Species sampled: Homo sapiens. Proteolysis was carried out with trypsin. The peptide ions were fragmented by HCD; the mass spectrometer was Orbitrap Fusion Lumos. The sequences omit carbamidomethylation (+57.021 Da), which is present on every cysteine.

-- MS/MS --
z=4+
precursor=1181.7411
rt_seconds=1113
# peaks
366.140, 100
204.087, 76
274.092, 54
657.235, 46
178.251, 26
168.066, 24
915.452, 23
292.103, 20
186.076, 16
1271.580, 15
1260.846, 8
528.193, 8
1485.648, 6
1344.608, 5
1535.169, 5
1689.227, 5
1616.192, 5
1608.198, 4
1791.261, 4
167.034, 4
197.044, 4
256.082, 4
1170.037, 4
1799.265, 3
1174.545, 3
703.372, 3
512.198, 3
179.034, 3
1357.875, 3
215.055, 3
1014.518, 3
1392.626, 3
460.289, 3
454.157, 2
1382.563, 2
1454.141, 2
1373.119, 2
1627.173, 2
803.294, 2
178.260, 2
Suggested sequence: GLTFQQN(HexNAc4Hex7Fuc1NeuAc1)ASSMCVPDQDTAIR isolated at M+1
P(correct): 0.90
Mods: an N-glycan of composition HexNAc4Hex7Fuc1NeuAc1 on N7
Molecular formula: C187H304N34O102S2
Bond coverage: 6 of 20
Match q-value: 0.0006
Order not fixed by the main ion series: G1-S9, S10-M11, P14-D15, Q16-D17, T18-R21
Ion assignments: {"366.14": "ox HexHexNAc", "204.09": "ox HexNAc", "274.09": "ox NeuAc-H2O", "657.24": "ox HexHexNAcNeuAc", "168.07": "ox HexNAc-2H2O", "915.45": "y8", "292.10": "ox NeuAc", "186.08": "ox HexNAc-H2O", "1271.58": "Y1++", "528.19": "ox Hex2HexNAc", "1344.61": "Y1+Fuc++", "1535.17": "Y4++", "1616.19": "Y5++", "1170.04": "Y0++", "1174.55": "y10", "703.37": "y6", "512.20": "ox HexHexNAcFuc", "1014.52": "y9", "1392.63": "y12", "460.29": "y4", "1454.14": "Y3++", "1373.12": "Y2++"}